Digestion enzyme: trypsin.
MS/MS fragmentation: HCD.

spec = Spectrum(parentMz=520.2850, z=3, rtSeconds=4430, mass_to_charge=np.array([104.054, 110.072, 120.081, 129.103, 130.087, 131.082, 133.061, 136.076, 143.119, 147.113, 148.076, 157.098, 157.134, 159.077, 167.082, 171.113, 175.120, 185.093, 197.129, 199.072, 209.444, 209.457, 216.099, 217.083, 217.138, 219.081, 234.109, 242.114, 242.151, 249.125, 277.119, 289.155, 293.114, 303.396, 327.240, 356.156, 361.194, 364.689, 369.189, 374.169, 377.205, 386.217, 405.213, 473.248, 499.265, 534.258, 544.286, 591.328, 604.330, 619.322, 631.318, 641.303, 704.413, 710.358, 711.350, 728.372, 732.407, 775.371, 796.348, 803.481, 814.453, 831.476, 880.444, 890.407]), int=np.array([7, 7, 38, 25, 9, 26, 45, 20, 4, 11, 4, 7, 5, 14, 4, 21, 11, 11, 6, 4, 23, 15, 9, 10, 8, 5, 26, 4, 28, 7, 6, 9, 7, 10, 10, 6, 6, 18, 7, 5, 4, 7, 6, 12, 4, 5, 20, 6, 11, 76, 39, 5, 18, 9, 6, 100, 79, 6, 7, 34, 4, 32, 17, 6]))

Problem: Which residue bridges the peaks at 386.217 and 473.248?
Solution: The separation is 87.031, consistent with serine (S) at residue mass 87.032.

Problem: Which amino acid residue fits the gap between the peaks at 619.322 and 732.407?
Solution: Here the gap is 113.085, a match for leucine or isoleucine (L/I) with its residue mass of 113.084.

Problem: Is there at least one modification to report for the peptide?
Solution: No, none to report.

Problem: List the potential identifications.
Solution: RIYGEIVPSASPNR [99%]

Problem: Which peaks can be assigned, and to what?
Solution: int(SA-CO) 131.082, immonium Y 136.076, int(PS-CO) 157.098, int(SA) 159.077, int(PS-H2O) 167.082, y1+ 175.120, int(PS) 185.093, int(VP) 197.129, y7++ 364.689, y3-NH3+ 369.189, y3+ 386.217, y4+ 473.248, y5+ 544.286, a5+ 591.328, b5+ 619.322, y6+ 631.318, a6+ 704.413, y7-H2O+ 710.358, y7-NH3+ 711.350, y7+ 728.372, b6+ 732.407, a7+ 803.481, b7-NH3+ 814.453, b7+ 831.476

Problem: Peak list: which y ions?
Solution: y1, y3, y4, y5, y6 and y7.

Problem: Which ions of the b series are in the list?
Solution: b5, b6 and b7.